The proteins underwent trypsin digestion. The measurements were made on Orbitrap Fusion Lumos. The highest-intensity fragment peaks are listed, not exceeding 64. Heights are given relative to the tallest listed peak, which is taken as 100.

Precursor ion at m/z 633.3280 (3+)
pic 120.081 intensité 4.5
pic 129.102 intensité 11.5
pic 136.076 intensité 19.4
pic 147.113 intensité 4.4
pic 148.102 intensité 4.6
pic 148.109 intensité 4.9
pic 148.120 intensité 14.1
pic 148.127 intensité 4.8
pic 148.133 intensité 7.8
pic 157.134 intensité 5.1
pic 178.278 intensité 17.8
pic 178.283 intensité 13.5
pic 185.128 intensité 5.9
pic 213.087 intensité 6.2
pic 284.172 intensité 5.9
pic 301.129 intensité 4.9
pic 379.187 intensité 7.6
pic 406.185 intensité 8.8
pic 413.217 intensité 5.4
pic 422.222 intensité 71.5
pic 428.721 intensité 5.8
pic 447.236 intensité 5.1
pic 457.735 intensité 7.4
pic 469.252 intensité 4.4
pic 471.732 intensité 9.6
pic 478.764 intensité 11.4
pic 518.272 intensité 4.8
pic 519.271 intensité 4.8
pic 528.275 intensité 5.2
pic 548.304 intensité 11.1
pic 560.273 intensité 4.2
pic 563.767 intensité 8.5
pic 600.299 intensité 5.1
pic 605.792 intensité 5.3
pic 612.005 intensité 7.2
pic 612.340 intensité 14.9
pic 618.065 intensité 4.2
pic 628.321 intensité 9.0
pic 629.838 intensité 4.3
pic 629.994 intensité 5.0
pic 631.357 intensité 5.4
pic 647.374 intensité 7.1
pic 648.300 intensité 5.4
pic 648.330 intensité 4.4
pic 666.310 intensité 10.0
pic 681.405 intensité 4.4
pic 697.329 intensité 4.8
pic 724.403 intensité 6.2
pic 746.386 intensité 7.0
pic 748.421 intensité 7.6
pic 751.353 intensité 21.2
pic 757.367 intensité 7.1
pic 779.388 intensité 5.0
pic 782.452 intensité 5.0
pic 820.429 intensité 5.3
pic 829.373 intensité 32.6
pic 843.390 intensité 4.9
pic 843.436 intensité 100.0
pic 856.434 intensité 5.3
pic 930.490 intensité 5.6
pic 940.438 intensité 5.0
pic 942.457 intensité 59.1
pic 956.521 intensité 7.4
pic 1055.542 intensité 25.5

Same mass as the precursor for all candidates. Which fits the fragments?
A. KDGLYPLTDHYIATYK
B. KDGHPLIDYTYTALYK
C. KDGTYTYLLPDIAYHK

C fits best. Matched b and y ions by option: 1 for A, 1 for B and 16 for C.

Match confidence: confident
Peak identities: 843.436 is y7, 422.222 is y7²⁺, 942.457 is b8, 829.373 is b7, 1055.542 is b9, 136.076 is Y immonium, 129.102 is y1-H2O, 478.764 is y8²⁺, 666.310 is b6, 471.732 is b8²⁺, 406.185 is b7-H2O²⁺, 956.521 is y8, 746.386 is y6, 213.087 is PD internal, 185.128 is IA internal, 284.172 is y2, 648.300 is b6-H2O, 631.357 is y5, 413.217 is y7-H2O²⁺, 528.275 is b9²⁺, 157.134 is IA-CO internal, 447.236 is y3, 301.129 is YH internal, 697.329 is PDIAYH internal, 519.271 is b9-H2O²⁺, 518.272 is y4, 147.113 is y1, 560.273 is PDIAY internal